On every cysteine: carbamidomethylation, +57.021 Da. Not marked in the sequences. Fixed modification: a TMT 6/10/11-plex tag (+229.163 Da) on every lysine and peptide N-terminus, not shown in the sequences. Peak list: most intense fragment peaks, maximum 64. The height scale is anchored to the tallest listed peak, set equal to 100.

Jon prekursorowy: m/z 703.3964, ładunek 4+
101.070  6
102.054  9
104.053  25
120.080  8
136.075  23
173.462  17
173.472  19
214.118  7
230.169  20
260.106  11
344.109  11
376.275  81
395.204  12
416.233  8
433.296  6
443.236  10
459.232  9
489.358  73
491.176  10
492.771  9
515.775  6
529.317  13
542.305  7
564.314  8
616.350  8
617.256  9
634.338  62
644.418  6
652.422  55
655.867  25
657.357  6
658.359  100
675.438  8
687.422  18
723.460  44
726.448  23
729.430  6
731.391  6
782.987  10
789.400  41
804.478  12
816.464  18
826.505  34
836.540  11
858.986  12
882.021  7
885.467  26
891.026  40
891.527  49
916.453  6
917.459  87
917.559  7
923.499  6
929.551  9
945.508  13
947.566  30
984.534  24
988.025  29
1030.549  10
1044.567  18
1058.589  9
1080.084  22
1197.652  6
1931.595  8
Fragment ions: 376.275 (y1 +K), 489.358 (y2 +L), 652.422 (y3 +Y), 723.460 (y4 +A), 836.540 (y5 +L), 726.448 (y8++ +KEE), 782.987 (y9++ +L), 826.505 (y10++ +S), 891.026 (y11++ +E), 947.566 (y12++ +I), 416.233 (b2 +AD), 529.317 (b3 +L), 658.359 (b4 +E), 789.400 (b5 +M), 917.459 (b6 +Q), 1030.549 (b7 +I), 858.986 (b11++), 923.499 (b12++ +E), 988.025 (b13++ +E), 1044.567 (b14++ +L), 1080.084 (b15++ +A), 882.021 (y11-H2O++), 260.106 (internal MQ), 616.350 (internal KEE), 687.422 (internal ESLK), 729.430 (internal LKEE), 101.070 (immonium Q), 102.054 (immonium E), 104.053 (immonium M), 136.075 (immonium Y), 230.169 (whole tag), 891.527 (y11++ isotope)
Interpretation: ADLEMQIESLKEELAYLK (99%)
Elemental formula: C118[13C]12H215N24[15N]3O38S; Share of listed intensity explained: 70%; Cleavages seen: 16 of 17; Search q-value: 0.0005; From protein: Keratin, type I cytoskeletal 14 (KRT14, P02533); Location: 233-250

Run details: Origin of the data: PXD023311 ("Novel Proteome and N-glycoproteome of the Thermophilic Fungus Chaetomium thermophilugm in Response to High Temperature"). Biological source: Thermochaetoides thermophila. The sample: strain: CGMCC 3.17990; material: mycelium; medium: CCM medium; time: 3 days growth; temperature: 30, 50 and 55 °C mixed in one TMT set; fraction: 5. Digestion was done with trypsin. The instrument was Q Exactive Plus, and the fragmentation method was HCD.